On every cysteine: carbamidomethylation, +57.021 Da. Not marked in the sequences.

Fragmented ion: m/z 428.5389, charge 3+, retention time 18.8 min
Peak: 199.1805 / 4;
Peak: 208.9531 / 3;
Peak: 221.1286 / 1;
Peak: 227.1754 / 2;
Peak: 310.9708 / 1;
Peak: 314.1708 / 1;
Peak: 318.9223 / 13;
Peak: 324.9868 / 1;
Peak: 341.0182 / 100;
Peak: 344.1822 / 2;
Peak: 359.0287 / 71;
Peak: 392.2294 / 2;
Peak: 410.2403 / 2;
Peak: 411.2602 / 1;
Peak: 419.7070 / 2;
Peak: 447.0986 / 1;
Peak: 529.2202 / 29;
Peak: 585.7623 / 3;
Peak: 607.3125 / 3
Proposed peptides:
* LIGDDEHGWNK (prob. 60%)
Interpreted peaks: a2 (199.18), b2 (227.18), y9++ (529.22), y10++ (585.76)

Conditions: Origin (species): Staphylococcus aureus. Live cells labelled with biotinylated probes (2 µM) or DMSO, lysed in RIPA, streptavidin enrichment, on-bead trypsin digestion, C18 cleanup; nanoLC C18 60 min gradient, Orbitrap Exploris 480 DDA Top20; Proteome Discoverer 2.5. The sample: strain: USA300 JE2; material: cells; medium: tryptic soy agar with 100 mM MgCl2; time: 24 h growth; extract: streptavidin enrichment of probe-labelled proteins. Enzyme: trypsin. The technique used to fragment the peptides was CID.